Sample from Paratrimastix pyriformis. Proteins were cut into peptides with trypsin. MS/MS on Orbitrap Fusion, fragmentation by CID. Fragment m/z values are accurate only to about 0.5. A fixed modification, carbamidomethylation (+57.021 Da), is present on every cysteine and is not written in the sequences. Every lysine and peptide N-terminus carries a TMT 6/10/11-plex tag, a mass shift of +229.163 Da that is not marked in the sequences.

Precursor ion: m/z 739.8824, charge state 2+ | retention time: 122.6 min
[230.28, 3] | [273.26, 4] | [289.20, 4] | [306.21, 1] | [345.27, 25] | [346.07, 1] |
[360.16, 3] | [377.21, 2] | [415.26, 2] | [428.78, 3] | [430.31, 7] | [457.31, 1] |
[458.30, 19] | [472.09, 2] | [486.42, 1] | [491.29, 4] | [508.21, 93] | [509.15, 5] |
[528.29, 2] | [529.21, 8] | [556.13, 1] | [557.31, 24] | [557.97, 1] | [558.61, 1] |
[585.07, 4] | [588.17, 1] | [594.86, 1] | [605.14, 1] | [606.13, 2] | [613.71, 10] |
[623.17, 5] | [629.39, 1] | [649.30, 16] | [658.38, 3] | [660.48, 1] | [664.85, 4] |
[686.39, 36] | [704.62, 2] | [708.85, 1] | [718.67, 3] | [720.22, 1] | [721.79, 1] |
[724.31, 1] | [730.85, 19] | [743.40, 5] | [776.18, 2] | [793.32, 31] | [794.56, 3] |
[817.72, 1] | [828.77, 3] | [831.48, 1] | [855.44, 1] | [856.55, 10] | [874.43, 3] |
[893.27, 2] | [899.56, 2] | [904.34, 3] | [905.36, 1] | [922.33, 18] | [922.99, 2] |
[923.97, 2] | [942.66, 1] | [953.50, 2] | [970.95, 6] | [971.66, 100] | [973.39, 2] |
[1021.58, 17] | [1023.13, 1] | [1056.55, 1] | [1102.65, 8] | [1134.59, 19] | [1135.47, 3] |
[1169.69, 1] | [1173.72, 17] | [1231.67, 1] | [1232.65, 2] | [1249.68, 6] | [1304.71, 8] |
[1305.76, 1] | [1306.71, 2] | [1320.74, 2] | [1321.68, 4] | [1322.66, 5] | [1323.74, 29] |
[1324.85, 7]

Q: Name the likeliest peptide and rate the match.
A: DLVEGLDMAMR, 99%

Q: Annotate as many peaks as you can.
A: {"289.20": "y2-17", "345.27": "b1", "430.31": "a2", "458.30": "b2", "491.29": "y4-17", "508.21": "y4", "509.15": "y4 isotope", "529.21": "a3", "557.31": "b3", "623.17": "y5", "658.38": "a4", "686.39": "b4", "730.85": "precursor-18^2", "743.40": "b5", "793.32": "y7", "856.55": "b6", "904.34": "y8-18", "905.36": "y8-18 isotope", "922.33": "y8", "971.66": "b7", "1021.58": "y9", "1102.65": "b8", "1134.59": "y10", "1135.47": "y10 isotope", "1173.72": "b9", "1304.71": "b10", "1305.76": "b10 isotope"}

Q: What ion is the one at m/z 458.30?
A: The identity of the m/z 458.30 peak is b2: the first 2 residues (DL), charge 1+.

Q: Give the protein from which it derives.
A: CCT-theta (PAPYR_2880, A0ABQ8UNA1), residues 115 to 125.

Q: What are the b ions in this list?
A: b1, b2, b3, b4, b5, b6, b7, b8, b9 and b10.

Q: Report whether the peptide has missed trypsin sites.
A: Zero missed sites.